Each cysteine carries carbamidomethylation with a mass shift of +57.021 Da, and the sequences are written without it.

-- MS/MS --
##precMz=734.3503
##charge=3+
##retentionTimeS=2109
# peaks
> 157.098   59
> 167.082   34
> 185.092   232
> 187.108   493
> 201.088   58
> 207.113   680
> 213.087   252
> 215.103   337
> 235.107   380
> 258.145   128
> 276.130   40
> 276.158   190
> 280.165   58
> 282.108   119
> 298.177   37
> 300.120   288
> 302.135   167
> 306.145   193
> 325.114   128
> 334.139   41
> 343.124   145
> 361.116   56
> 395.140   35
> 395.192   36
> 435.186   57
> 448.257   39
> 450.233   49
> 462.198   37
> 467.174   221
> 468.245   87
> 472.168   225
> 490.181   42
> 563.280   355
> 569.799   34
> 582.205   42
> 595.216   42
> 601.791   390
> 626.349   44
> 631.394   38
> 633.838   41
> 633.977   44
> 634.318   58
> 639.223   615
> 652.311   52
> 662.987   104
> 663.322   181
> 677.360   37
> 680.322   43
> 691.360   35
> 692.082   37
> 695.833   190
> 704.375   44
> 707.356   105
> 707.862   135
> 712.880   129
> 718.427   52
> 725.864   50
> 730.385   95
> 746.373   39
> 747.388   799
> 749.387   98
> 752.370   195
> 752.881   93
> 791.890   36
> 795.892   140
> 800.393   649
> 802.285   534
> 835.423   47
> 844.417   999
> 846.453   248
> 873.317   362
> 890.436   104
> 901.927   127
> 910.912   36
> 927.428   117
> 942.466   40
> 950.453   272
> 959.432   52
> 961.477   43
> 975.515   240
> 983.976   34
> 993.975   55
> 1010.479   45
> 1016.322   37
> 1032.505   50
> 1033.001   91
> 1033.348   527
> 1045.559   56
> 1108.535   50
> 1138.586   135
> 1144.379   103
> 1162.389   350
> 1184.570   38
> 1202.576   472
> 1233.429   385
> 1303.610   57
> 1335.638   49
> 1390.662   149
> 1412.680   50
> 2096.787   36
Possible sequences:
* DVSPDPSLSTPGSAGSARQDEK [confident]
Calculated mass: 2200.0244 Da
Protein match: Trans-acting T-cell-specific transcription factor GATA-3 (GATA3, P23771)
Residues: 160-181
Precursor neutral mass: 2200.029 Da
Interpreted peaks:
* 276.158 = y2
* 746.373 = y6
* 890.436 = y8
* 961.477 = y9
* 1202.576 = y12
* 601.791 = y12^2
* 1303.610 = y13
* 652.311 = y13^2
* 1390.662 = y14
* 695.833 = y14^2
* 752.370 = y15^2
* 795.892 = y16^2
* 844.417 = y17^2
* 901.927 = y18^2
* 950.453 = y19^2
* 633.977 = y19^3
* 993.975 = y20^2
* 662.987 = y20^3
* 215.103 = b2
* 302.135 = b3
* 258.145 = y2-18
* 1184.570 = y12-18
* 835.423 = y17-18^2
* 187.108 = a2
* 280.165 = internal-PSL-18
* 282.108 = internal-SPD-18
* 298.177 = internal-PSL
* 300.120 = internal-SPD
* 663.322 = y20^3+i

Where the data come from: Sample organism: Homo sapiens. Conditions of this sample: strain: U2OS; treatment: hydroxyurea; time: 24 h; extract: His10-SUMO-2 conjugate purification (denaturing). Digestion enzyme: trypsin. Fragmented using HCD.